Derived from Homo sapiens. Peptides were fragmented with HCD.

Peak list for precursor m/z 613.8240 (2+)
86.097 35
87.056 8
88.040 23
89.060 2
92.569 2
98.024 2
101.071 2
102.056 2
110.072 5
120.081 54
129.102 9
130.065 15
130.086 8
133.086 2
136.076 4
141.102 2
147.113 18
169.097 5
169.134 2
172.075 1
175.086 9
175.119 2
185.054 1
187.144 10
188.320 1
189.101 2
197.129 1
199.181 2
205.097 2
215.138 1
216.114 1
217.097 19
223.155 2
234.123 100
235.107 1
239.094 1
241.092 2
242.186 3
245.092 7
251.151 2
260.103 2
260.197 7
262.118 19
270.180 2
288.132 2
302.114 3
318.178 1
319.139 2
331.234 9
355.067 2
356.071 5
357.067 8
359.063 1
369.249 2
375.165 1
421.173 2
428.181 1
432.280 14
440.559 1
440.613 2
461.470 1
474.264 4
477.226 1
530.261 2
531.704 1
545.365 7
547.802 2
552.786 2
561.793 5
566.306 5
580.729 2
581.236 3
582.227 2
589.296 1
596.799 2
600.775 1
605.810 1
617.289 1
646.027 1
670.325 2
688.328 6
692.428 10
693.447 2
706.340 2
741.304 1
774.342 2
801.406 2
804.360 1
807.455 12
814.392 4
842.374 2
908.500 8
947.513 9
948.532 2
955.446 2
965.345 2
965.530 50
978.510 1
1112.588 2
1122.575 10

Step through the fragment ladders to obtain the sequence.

The precursor is at m/z 613.8240, its charge is 2+, and its neutral mass is 1225.633 Da.

y series, read from the C-terminus, starting from water plus a proton (19.018):
y1 147.113: +128.095 = K
y2 260.197: +113.084 = L/I
y3 331.234: +71.037 = A
y4 432.280: +101.046 = T
y5 545.365: +113.085 = L/I
y6 692.428: +147.063 = F
y7 807.455: +115.027 = D
y8 908.500: +101.045 = T
y9 965.530: +57.030 = G
y10 1112.588: +147.058 = F
The gap from the last y ion to the whole peptide (MH+) is 114.05, which corresponds to N

b ladder, read from the N-terminal end, beginning with a proton (1.007):
b2 262.118: +261.111 = possibly F + N (order not shown)
b3 319.139: +57.021 = G

So the match is NFGTDFLTAIK, and its mass works out to 1225.634 Da. The masses do not tell L from I, so that choice is not read from the ladders.

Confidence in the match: confident
Peak assignments:
y1+	147.11
y2+	260.20
y3+	331.23
y4+	432.28
y5+	545.37
y6+	692.43
y7+	807.46
y8+	908.50
y9+	965.53
y10+	1112.59
b2+	262.12
b3+	319.14
y1-H2O+	129.10
y1-NH3+	130.09
y2-H2O+	242.19
y9-H2O+	947.51
y9-H2O++	474.26
y10-H2O++	547.80
b2-NH3+	245.09
b3-NH3+	302.11
a1+	87.06
a2+	234.12
int. LT-CO	187.14
int. LT-H2O	197.13
int. FG	205.10
int. LT	215.14
int. FGTD	421.17
Imm-L/I	86.10
Imm-D	88.04
Imm-F	120.08